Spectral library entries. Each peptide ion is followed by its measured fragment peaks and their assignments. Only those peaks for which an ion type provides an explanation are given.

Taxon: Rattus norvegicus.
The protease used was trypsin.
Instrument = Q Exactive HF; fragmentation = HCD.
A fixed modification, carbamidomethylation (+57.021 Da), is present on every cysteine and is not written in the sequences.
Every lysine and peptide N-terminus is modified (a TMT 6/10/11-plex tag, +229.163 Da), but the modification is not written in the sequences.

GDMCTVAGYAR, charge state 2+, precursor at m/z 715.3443
112.088[7.57] (imm. R-NH3)
136.076[28.45] (imm. Y)
158.092[8.18] (y1-NH3)
175.119[70.10] (y1)
229.130[17.66] (y2-NH3)
230.171[100.00] (cleaved tag)
402.214[31.14] (b2)
537.280[6.78] (y5)
636.337[8.38] (y6)
737.391[6.80] (y7)
794.334[12.37] (b5)
893.415[13.71] (b6)
897.431[8.25] (y8)
964.455[9.56] (b7)
1021.473[18.78] (b8)
1028.470[24.41] (y9)
1156.533[7.59] (a9)
1184.527[7.57] (b9)
1255.583[12.17] (b10)
How sure: almost certain

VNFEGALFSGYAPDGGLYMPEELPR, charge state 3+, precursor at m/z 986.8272
120.081[59.08] (imm. F)
136.076[61.23] (imm. Y)
175.119[7.85] (y1)
213.087[12.63] (PD internal)
230.171[5.46] (cleaved tag)
235.108[6.16] (FS internal)
255.146[5.56] (y2-NH3)
270.108[9.75] (PDG internal)
272.172[26.03] (y2)
274.119[12.24] (FSG-H2O internal)
292.130[5.08] (FSG internal)
308.124[6.73] (SGY internal)
327.130[15.56] (PDGG internal)
329.238[4.72] (b1)
356.146[5.50] (PEE internal)
385.254[15.21] (y3)
440.214[13.44] (PDGGL internal)
469.232[4.21] (PEEL internal)
514.298[11.75] (y4)
590.350[5.23] (b3)
719.393[15.89] (b4)
737.359[15.28] (y13^2)
740.396[90.28] (y6)
776.416[18.71] (b5)
847.453[81.64] (b6)
871.436[45.83] (y7)
960.538[85.84] (b7)
1034.499[48.66] (y8)
1107.607[28.83] (b8)
1147.585[7.22] (y9)
1194.638[13.00] (b9)
1204.603[8.76] (y10)
1251.659[35.91] (b10)
1261.624[29.69] (y11)
1376.655[9.37] (y12)
1414.726[24.01] (b11)
1456.671[4.54] (y13-NH3)
1473.709[100.00] (y13)
1485.762[42.90] (b12)
1544.745[10.35] (y14)
How sure: almost certain

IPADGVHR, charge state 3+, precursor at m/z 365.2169
110.072[100.00] (imm. H)
112.087[6.57] (imm. R-NH3)
156.593[10.88] (y2^2)
158.092[9.44] (y1-NH3)
175.119[47.14] (y1)
230.171[31.81] (cleaved tag)
234.638[7.10] (y4^2)
284.124[4.60] (PAD internal)
294.166[3.66] (y2-H2O)
295.152[4.63] (y2-NH3)
312.178[28.78] (y2)
315.261[10.90] (a1)
343.255[69.87] (b1)
359.210[4.85] (prec-H2O^3)
468.274[23.55] (y4)
511.347[13.77] (b3)
583.296[16.49] (y5)
626.369[6.81] (b4)
654.327[3.05] (y6)
683.390[10.22] (b5)
How sure: almost certain

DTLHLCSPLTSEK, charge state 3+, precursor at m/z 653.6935
110.072[79.46] (imm. H)
183.149[18.81] (PL-CO internal)
211.146[10.60] (PL internal)
230.171[50.37] (cleaved tag)
348.698[85.74] (b4^2)
376.276[55.39] (y1)
405.241[25.40] (b5^2)
443.265[7.75] (y6-H2O^2)
446.247[8.36] (b2)
452.272[11.48] (y6^2)
485.256[28.98] (b6^2)
505.319[23.74] (y2)
519.767[19.97] (b7-H2O^2)
528.770[16.67] (b7^2)
559.329[100.00] (b3)
592.351[47.65] (y3)
668.398[10.91] (a4)
693.401[90.43] (y4)
696.387[49.85] (b4)
806.482[23.57] (y5)
809.475[15.59] (b5)
903.539[76.17] (y6)
990.577[28.92] (y7)
1038.516[7.80] (b7-H2O)
1056.536[8.32] (b7)
How sure: almost certain

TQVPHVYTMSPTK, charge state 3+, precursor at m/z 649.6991
110.072[9.83] (imm. H)
136.076[4.82] (imm. Y)
207.124[14.36] (PH-CO internal)
230.170[17.15] (cleaved tag)
235.119[6.95] (PH internal)
235.144[1.86] (VY-CO internal)
263.139[2.05] (VY internal)
287.692[3.30] (y3^2)
334.188[2.37] (VPH internal)
376.276[17.38] (y1)
396.732[100.00] (b5^2)
446.267[31.76] (b6^2)
459.276[11.88] (b2)
477.324[7.93] (y2)
527.799[14.93] (b7^2)
530.353[5.53] (a3)
558.346[55.27] (b3)
569.318[29.27] (b8-H2O^2)
574.378[57.96] (y3)
578.322[15.09] (b8^2)
634.837[2.81] (b9-H2O^2)
643.692[3.94] (prec-H2O^3)
644.028[5.08] (prec-NH3^3)
655.398[4.10] (b4)
661.410[41.06] (y4)
678.354[4.24] (b10-H2O^2)
687.357[3.61] (b10^2)
764.460[2.74] (a5)
792.453[34.77] (b5)
875.483[2.78] (y6-H2O)
891.528[4.68] (b6)
893.498[25.54] (y6)
1038.551[2.49] (y7-H2O)
1056.563[27.39] (y7)
1155.637[4.94] (b8)
How sure: almost certain

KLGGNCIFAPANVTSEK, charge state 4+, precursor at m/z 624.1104
120.081[36.77] (imm. F)
141.103[7.81] (AP-CO internal)
169.097[17.05] (AP internal)
189.087[4.51] (TS internal)
230.171[35.35] (cleaved tag)
283.140[38.62] (PAN internal)
376.276[52.69] (y1)
382.209[6.34] (PANV internal)
464.805[5.73] (b5^2)
505.320[27.44] (y2)
544.819[45.92] (b6^2)
592.352[59.67] (y3)
601.361[58.59] (b7^2)
674.896[72.80] (b8^2)
693.400[68.02] (y4)
710.415[100.00] (b9^2)
792.473[6.22] (y5)
794.463[14.60] (b11^2)
851.481[14.20] (b12^2)
906.512[5.06] (y6)
1419.822[5.55] (b9)
How sure: almost certain